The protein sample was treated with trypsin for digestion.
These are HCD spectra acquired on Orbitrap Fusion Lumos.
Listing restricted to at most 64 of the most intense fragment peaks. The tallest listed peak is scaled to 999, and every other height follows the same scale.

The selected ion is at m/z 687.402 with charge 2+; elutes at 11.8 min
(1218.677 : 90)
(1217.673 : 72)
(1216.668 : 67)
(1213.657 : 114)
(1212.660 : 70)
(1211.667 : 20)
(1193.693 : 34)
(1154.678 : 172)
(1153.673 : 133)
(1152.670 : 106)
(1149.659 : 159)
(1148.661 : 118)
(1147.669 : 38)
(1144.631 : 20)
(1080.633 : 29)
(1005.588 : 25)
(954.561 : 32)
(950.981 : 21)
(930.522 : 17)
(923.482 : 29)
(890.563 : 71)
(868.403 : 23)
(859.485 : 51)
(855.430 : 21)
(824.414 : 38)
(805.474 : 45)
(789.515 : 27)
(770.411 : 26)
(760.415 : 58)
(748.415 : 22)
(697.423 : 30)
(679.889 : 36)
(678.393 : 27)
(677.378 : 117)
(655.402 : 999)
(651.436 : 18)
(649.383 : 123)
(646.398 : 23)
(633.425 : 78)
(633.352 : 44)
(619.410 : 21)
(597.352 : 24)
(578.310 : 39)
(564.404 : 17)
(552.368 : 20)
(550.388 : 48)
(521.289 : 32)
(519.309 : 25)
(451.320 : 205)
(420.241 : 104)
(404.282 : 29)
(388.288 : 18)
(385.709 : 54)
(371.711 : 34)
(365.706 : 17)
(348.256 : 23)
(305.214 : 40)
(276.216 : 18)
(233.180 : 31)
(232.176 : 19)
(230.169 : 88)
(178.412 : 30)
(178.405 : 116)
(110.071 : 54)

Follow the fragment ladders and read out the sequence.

The precursor at m/z 687.402, charge 2+, has a neutral mass of 1372.789 Da.

y ions read from the C-terminal end; the starting point is water plus a proton (19.018):
y1 451.320: +432.302 = K(+304.21)
y2 550.388: +99.068 = V
y3 697.423: +147.035 = M(+15.99)
y? 954.561: +257.138 = a gap (could be R + T, in either order)
From the final y ion to the whole peptide (MH+): 419.24 = D with the terminal +304.21

b ions read from the N-terminal end; the starting point is a proton (1.007):
b1 420.241: +419.234 = D with the terminal +304.21
b2 521.289: +101.048 = T
b3 578.310: +57.021 = G
b4 677.378: +99.068 = V
b5 824.414: +147.036 = M(+15.99)
b6 923.482: +99.068 = V
From the end of the b ladder to the whole peptide (MH+, less water): 432.30 = K(+304.21)

The match is the peptide [+304.2071]-DTGVM[+15.9949]VK[+304.2071]. Its calculated mass is 1372.788 Da.

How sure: almost certain
Fragment ions:
* 305.214 = tag ion
* 420.241 = b1
* 451.320 = y1
* 521.289 = b2
* 550.388 = y2
* 578.310 = b3
* 633.425 = y3-CH4SO
* 649.383 = a4
* 655.402 = precursor-CH4SO++
* 677.378 = b4
* 678.393 = precursor-H2O++
* 697.423 = y3
* 760.415 = b5-CH4SO
* 789.515 = y5-CH4SO
* 824.414 = b5
* 859.485 = b6-CH4SO
* 890.563 = y6-CH4SO
* 923.482 = b6
* 954.561 = y6